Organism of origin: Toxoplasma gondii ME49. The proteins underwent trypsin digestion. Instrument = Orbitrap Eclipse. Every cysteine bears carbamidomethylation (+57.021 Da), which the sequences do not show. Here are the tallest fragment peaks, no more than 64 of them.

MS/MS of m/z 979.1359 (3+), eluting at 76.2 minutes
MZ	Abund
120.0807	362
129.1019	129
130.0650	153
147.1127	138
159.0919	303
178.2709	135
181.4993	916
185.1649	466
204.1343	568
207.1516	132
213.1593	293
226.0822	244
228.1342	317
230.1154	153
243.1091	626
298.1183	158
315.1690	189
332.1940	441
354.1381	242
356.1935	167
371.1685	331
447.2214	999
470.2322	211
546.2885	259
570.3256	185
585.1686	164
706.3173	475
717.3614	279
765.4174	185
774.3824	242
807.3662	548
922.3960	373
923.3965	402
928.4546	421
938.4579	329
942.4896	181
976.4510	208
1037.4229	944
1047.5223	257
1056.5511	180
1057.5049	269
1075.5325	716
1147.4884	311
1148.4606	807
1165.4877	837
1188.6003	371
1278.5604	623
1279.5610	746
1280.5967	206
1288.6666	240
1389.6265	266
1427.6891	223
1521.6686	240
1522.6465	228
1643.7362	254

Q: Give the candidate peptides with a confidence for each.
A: VITQQM[Oxidation]GPGFIVQNQIQDDTCVDQGK (99%)

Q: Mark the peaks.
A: immonium F 120.0807 | y1-H2O 129.1019 | y1 147.1127 | a2 185.1649 | y2 204.1343 | b2 213.1593 | int. VQ 228.1342 | int. TQ 230.1154 | int. QN 243.1091 | y3-NH3 315.1690 | y3 332.1940 | int. NQI 356.1935 | int. QNQ 371.1685 | y4 447.2214 | y5 546.2885 | b5 570.3256 | y6 706.3173 | b6 717.3614 | b7 774.3824 | y7 807.3662 | y8 922.3960 | y8 isotope 923.3965 | b9 928.4546 | y9 1037.4229 | b10-H2O 1057.5049 | b10 1075.5325 | y10-NH3 1148.4606 | y10 1165.4877 | b11 1188.6003 | y11 1278.5604 | y11 isotope 1279.5610

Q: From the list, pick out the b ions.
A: b2, b5, b6, b7, b9, b10 and b11.

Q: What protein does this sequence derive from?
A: DnaJ protein, putative (TGME49_258390, A0A125YTQ1), residues 204 to 229.

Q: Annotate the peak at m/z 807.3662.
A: The m/z 807.3662 peak is y7, meaning the last 7 residues (TCVDQGK), charge 1+.

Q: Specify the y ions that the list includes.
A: y1, y2, y3, y4, y5, y6, y7, y8, y9, y10 and y11.